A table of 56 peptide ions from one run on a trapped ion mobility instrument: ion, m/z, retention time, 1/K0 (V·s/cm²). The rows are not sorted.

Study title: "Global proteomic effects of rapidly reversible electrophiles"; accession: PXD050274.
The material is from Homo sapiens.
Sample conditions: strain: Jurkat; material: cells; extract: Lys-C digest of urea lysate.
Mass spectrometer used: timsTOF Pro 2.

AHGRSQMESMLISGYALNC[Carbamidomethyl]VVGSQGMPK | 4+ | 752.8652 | 38.4 min | 0.995
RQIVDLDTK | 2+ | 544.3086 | 22.4 min | 0.867
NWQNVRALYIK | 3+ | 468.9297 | 31.1 min | 0.754
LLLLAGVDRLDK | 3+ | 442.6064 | 37.1 min | 0.772
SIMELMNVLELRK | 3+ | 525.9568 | 45.4 min | 0.754
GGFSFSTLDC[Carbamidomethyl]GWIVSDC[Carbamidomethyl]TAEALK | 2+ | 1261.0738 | 47.2 min | 1.262
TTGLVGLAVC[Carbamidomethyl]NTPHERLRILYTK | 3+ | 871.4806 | 33.7 min | 1.043
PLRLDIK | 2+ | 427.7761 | 26.0 min | 0.769
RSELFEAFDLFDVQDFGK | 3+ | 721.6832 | 50.6 min | 0.865
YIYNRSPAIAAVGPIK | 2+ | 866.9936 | 30.9 min | 1.075
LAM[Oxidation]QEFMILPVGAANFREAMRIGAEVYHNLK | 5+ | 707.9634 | 50.4 min | 0.908
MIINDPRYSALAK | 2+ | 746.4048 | 29.6 min | 1.078
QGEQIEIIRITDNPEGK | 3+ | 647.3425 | 32.4 min | 0.903
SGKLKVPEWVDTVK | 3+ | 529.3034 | 30.0 min | 0.824
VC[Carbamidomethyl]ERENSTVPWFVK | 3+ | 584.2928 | 32.9 min | 0.857
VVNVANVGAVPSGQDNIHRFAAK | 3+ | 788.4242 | 28.4 min | 0.933
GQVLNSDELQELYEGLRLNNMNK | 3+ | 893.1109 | 43.8 min | 1.054
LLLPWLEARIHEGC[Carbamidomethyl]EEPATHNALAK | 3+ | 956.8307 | 37.9 min | 1.093
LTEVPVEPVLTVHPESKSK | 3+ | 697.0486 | 30.3 min | 0.961
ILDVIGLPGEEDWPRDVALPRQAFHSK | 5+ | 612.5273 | 40.8 min | 0.850
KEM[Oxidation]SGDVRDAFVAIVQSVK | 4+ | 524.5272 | 40.2 min | 0.792
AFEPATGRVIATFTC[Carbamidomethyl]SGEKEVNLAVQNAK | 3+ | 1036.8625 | 39.8 min | 1.195
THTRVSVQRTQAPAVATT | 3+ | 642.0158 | 18.6 min | 0.812
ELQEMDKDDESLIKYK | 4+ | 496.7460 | 27.5 min | 0.801
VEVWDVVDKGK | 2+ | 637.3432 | 30.9 min | 0.944
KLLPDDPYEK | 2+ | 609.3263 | 26.8 min | 0.898
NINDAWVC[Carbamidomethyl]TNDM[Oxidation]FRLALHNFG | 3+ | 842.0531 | 44.1 min | 0.926
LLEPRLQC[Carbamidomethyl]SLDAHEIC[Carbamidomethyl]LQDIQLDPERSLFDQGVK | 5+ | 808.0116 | 42.5 min | 0.996
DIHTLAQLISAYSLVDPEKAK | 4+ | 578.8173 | 48.1 min | 0.856
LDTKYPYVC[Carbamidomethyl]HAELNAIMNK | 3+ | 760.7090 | 32.7 min | 0.920
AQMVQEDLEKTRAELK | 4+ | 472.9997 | 27.0 min | 0.723
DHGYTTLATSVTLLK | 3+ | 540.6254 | 36.1 min | 0.819
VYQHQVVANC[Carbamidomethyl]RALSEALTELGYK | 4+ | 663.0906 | 38.5 min | 0.859
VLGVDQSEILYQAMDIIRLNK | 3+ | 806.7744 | 51.1 min | 1.018
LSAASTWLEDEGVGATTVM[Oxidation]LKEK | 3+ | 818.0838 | 36.8 min | 1.042
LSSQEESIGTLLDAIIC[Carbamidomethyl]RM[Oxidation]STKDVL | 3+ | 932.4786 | 51.4 min | 0.988
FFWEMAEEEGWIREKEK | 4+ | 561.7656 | 39.6 min | 0.760
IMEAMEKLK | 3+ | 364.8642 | 25.3 min | 0.713
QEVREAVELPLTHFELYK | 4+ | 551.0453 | 38.2 min | 0.870
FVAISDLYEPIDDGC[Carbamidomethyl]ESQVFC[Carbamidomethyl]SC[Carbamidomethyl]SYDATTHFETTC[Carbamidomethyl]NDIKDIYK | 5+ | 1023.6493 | 43.6 min | 1.127
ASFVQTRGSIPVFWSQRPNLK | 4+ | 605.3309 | 35.8 min | 0.884
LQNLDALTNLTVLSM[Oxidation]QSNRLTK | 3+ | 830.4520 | 41.1 min | 1.047
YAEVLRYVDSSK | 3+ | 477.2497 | 29.2 min | 0.765
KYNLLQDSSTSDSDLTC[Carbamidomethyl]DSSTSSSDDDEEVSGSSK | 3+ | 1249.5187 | 28.3 min | 1.106
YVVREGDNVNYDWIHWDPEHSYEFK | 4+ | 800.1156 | 38.0 min | 0.978
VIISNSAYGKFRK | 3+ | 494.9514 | 29.8 min | 0.768
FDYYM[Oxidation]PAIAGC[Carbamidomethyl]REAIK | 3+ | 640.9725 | 30.8 min | 0.903
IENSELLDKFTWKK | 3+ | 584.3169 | 33.1 min | 0.820
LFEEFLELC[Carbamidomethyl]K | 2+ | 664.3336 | 44.2 min | 0.922
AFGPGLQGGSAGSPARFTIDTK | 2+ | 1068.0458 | 32.3 min | 1.176
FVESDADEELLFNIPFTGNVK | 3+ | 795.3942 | 48.7 min | 0.990
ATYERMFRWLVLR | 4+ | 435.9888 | 40.1 min | 0.759
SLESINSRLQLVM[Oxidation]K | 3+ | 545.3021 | 30.7 min | 0.785
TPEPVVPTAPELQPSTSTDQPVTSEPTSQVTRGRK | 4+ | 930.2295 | 30.1 min | 1.040
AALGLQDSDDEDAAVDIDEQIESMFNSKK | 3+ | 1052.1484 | 47.9 min | 1.178
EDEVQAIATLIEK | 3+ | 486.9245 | 44.3 min | 0.767